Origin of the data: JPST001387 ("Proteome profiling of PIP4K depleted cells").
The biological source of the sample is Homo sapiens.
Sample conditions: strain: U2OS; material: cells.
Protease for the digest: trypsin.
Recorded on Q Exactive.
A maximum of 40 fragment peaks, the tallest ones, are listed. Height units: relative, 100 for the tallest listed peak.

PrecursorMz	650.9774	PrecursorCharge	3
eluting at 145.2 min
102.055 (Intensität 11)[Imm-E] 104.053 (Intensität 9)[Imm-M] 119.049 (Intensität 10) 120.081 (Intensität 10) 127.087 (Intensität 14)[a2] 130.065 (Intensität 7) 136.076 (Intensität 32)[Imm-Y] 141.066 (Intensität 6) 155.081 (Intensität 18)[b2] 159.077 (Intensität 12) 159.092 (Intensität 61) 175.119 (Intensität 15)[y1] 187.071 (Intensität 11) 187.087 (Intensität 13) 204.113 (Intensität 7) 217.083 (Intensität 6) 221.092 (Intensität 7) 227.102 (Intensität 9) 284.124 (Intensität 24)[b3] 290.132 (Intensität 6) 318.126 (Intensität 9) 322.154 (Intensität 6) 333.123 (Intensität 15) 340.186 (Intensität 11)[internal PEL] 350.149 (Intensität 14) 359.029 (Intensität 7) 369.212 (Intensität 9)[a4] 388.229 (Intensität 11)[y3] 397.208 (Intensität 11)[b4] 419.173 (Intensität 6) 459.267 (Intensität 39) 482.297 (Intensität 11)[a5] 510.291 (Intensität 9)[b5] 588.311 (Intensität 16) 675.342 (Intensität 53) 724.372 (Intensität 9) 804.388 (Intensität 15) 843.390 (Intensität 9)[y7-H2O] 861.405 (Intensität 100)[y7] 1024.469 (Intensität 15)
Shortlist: {"GPELINM[Oxidation]YVGQSEENVR": "90%"}
Modified residues: oxidation on M7
Chemical formula: C82H131N23O30S
Monoisotopic mass: 1949.9153 Da
Error: -2.5 ppm
Matched intensity: 44%
Bonds covered: 7 of 16
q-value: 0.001
Protein: Peroxisomal ATPase PEX6 (PEX6, Q13608)
Precursor neutral mass: 1949.910 Da